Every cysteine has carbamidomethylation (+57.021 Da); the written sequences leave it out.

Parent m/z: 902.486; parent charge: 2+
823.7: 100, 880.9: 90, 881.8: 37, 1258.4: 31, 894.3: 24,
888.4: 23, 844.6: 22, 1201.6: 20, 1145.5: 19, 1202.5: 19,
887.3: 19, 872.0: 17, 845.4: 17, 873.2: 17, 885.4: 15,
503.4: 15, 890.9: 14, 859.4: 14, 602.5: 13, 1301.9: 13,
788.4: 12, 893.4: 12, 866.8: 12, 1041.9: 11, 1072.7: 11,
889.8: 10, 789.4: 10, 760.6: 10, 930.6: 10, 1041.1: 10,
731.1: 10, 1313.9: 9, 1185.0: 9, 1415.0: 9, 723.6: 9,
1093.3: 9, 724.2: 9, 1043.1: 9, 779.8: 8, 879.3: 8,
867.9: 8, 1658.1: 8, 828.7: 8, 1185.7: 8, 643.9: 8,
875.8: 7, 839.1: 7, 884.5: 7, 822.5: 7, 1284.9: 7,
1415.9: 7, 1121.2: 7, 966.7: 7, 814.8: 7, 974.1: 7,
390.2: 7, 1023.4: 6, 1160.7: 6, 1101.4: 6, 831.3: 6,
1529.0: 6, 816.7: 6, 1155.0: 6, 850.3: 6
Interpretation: (+43.01)-DANFESLRLIVLGGEK - 80%
Precursor neutral mass: 1802.957 Da
What each peak is:
y4: 390.2
y5: 503.4
y6: 602.5
y13++: 731.1
y14++: 788.4
y15++: 823.7
y8: 828.7
precursor-H2O++: 893.4
y9-H2O: 966.7
b9-NH3: 1072.7
y11: 1185.0
b10-NH3: 1185.7
b11-NH3: 1284.9
b11: 1301.9
y12: 1313.9
b12: 1415.0
b12 isotope: 1415.9
b14: 1529.0
b15: 1658.1

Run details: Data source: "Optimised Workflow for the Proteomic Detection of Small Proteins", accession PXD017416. Sample source (organism): Bacillus subtilis subsp. subtilis str. 168. Recorded for this sample: strain: 168 trp+; material: cells; extract: Lys-C digest; method: LTQ Orbitrap Elite, CID. The data were collected using CID fragmentation. Low-resolution MS/MS; allow 0.5 m/z on fragment masses.